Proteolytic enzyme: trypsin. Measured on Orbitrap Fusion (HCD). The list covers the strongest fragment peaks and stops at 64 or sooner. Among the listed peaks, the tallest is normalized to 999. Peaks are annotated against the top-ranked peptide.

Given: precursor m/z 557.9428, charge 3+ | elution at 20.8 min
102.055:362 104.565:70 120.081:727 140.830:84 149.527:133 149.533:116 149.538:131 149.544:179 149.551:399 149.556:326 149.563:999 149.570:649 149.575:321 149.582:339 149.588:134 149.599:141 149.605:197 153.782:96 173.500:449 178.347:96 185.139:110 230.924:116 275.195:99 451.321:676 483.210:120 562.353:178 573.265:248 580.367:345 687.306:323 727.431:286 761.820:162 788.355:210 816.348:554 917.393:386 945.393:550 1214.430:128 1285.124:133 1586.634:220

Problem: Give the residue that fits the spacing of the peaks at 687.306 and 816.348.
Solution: A gap of 129.042 fits glutamate (E), residue mass 129.043.

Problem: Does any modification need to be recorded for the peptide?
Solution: Yes, it is modified: a TMTpro tag on K11.

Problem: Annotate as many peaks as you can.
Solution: y1 +K[TMTpro] = 451.32, y2 +E = 580.37, y3 +F = 727.43, b5 = 573.27, b6 +N = 687.31, b7 +E = 816.35, b8 +E = 945.39, y2-18 = 562.35, a7 = 788.36, a8 = 917.39, imm(E) = 102.06, imm(F) = 120.08

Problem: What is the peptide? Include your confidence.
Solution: RGETENEEFEK[TMTpro]
Reliability: firm
Lower-ranked matches: none close

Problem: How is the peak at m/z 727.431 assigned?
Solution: For m/z 727.431, the assignment is y3: the last 3 residues (FEK), charge 1+.

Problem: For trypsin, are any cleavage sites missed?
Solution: Uncut after R1; total 1.

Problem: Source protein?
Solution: Caldesmon 1 (Cald1, E9QA15), residues 519 to 529.

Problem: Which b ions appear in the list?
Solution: b5, b6, b7 and b8.